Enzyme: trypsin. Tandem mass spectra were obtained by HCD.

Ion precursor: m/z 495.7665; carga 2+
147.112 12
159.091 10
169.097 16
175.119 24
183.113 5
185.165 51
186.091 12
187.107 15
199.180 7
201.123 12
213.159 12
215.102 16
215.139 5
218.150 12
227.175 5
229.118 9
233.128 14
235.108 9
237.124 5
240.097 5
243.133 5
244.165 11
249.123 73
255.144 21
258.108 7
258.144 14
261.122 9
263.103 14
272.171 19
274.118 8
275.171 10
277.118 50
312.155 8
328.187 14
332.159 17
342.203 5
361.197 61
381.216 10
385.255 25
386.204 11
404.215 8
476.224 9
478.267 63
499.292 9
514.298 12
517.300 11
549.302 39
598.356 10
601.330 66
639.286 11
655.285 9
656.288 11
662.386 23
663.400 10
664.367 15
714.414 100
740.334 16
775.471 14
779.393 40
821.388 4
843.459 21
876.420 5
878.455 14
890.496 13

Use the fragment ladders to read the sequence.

The precursor m/z of 495.7665 at charge 2+ translates to a neutral mass of 989.518 Da.

Beginning at water plus a proton (19.018), read the y ions from the C-terminus:
y1 175.119: +156.101 = R
y2 272.171: +97.052 = P
y3 385.255: +113.084 = L/I
y4 514.298: +129.043 = E
y5 601.330: +87.032 = S
y6 714.414: +113.084 = L/I
y7 843.459: +129.045 = E
Gap between the last y ion and the whole peptide (MH+): 147.07 = F

FELSEIPR matches; calculated mass 989.518 Da. The masses do not tell L from I, so that choice is not read from the ladders.

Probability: 99%
Peaks accounted for: y1 at 175.119, a2 at 249.123, y2-NH3 at 255.144, y2 at 272.171, b2 at 277.118, y3 at 385.255, y4 at 514.298, y5 at 601.330, y6 at 714.414, y7 at 843.459